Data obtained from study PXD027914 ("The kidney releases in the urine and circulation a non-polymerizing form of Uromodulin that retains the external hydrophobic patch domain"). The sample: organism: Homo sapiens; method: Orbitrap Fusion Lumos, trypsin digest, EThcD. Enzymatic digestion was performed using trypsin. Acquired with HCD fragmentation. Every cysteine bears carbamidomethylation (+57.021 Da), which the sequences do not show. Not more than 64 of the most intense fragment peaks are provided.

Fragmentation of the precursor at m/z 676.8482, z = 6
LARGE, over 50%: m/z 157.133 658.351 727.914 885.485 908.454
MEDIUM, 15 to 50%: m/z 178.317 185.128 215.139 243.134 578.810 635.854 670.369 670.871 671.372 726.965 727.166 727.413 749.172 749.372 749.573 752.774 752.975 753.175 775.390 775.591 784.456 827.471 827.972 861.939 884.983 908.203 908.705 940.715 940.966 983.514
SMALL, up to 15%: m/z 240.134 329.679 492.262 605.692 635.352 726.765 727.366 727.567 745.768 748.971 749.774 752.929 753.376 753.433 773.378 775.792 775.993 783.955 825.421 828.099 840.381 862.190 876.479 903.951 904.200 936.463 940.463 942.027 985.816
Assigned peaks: y6 = 658.351 | a2 = 157.133 | y9 = 983.514 | b2 = 185.128 | y6++ = 329.679 | y7 = 773.378 | y21+++ = 828.099 | y9++ = 492.262
Suggested sequence: ALIEGEFTKLDNDQELQHWLHAELNKPLDPTDVAR
How sure: 0.60
Next best: anything else [0.40]
Observed mass: 4055.046 Da